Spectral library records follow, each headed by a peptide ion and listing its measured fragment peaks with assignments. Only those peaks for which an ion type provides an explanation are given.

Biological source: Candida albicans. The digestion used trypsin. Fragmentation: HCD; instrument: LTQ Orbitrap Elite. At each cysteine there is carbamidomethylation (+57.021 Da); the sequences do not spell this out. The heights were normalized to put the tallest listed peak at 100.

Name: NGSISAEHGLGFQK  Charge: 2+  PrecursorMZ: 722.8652
101.07	25	imm(Q)
110.07	54	imm(H)
120.08	46	imm(F)
129.10	95	y1-H2O+
130.09	41	y1-NH3+
144.08	17	a2+
147.11	70	y1+
155.05	10	b2-NH3+
172.07	61	b2+
173.13	20	int SI-CO
201.13	30	int SI
231.11	15	a3+
241.09	100	b3-H2O+
242.08	11	b3-NH3+
258.15	36	y2-NH3+
259.11	51	b3+
275.17	13	y2+
354.18	22	b4-H2O+
479.26	24	y4+
537.28	20	y10++
592.35	10	y5+
593.82	11	y11++
649.37	43	y6+
786.43	36	y7+
915.48	17	y8+
986.51	25	y9+
1073.54	77	y10+
How sure: 0.99

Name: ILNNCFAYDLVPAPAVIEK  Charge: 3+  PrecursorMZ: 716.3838
120.08	23	imm(F)
129.10	9	y1-H2O+
130.09	5	y1-NH3+
136.08	44	imm(Y)
141.10	31	int PA-CO
147.11	11	y1+
169.10	49	int PA
185.17	13	int LV-CO
199.18	11	a2+
201.12	6	int DL-CO
213.16	6	int LV
227.18	9	b2+
229.12	4	int DL
235.11	3	int AY
240.14	4	int APA
258.15	9	y2-H2O+
266.15	4	int PAP
268.17	40	int VPA
275.08	4	int NC
276.16	6	y2+
279.10	20	int YD
328.70	13	y6++
337.19	21	int PAPA
339.20	3	int APAV
350.14	8	int AYD
381.25	13	int LVPA
389.13	5	int NNC
389.24	14	y3+
412.75	15	y8++
436.26	29	int PAPAV
455.27	5	b4+
488.31	7	y4+
493.19	3	int NCFA
497.20	4	int FAYD
502.21	4	int LNNC
510.30	9	int PAVIE
549.34	13	int PAPAVI
559.35	4	y5+
615.30	8	b5+
656.40	60	y6+
727.44	10	y7+
745.34	4	b6-NH3+
762.37	5	b6+
816.37	10	b7-NH3+
824.49	100	y8+
833.40	14	b7+
1094.47	6	b9-NH3+
1111.50	19	b9+
How sure: 0.99